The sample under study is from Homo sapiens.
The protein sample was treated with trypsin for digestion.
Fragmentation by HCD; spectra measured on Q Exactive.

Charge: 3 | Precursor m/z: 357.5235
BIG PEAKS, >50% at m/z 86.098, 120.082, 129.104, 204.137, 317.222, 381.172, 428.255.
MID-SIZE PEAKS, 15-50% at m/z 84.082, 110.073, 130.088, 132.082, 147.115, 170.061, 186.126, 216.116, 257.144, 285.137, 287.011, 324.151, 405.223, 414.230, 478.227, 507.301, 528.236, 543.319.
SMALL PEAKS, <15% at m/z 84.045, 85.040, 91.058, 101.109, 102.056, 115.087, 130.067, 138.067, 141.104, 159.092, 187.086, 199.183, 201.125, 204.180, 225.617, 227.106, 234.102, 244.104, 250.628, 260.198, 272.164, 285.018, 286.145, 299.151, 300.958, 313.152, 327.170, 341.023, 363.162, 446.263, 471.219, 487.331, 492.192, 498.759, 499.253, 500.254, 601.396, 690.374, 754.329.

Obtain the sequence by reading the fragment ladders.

The neutral mass calculated from the precursor m/z 357.5235 and charge 3+ is 1069.549 Da.

y series, C-terminal residue first, counted from water plus a proton (19.018):
y1 147.115: +128.097 = K
y2 204.137: +57.022 = G
y3 317.222: +113.085 = L/I
y4 446.263: +129.041 = E
y5 543.319: +97.056 = P
y6 690.374: +147.055 = F
Subtracting the last y ion from MH+: 380.18 = unidentified residues

Start at 1.007 (a proton) and follow the b series from the N-terminus:
b2 244.104: +243.097 = a gap (could be D + Q, or E + N, or G + W, in either order)
b3 381.172: +137.068 = H
b4 528.236: +147.064 = F
b6 754.329: +226.093 = a gap (could be E + P, in either order)
Between the last b ion and the whole peptide (MH+ - H2O): 298.22 = unidentified residues

These steps get as far as (243.097 Da)HFPELGK, leaving the gaps open. Any L could be I.

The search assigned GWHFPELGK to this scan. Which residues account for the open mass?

GW weighs 243.101, for the gap of 243.097.
The peptide's calculated mass is 1069.535 Da.

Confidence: 0.99
Annotated peaks: 204.137 (y2) | 120.082 (immonium F) | 86.098 (immonium L/I) | 381.172 (b3) | 317.222 (y3) | 129.104 (y1-H2O) | 428.255 (y4-H2O) | 147.115 (y1) | 110.073 (immonium H) | 84.082 (immonium K-NH3) | 414.230 (y7++) | 528.236 (b4) | 285.137 (HF internal) | 130.088 (y1-NH3) | 186.126 (y2-H2O) | 405.223 (y7-H2O++) | 324.151 (WH internal) | 257.144 (HF-CO internal) | 543.319 (y5) | 216.116 (a2) | 102.056 (immonium E) | 272.164 (y5++) | 363.162 (b3-H2O) | 446.263 (y4) | 471.219 (WHF internal) | 690.374 (y6) | 227.106 (PE internal) | 498.759 (y8-NH3++) | 244.104 (b2) | 84.045 (immonium E-H2O) | 101.109 (immonium K) | 754.329 (b6) | 313.152 (b5++) | 159.092 (immonium W)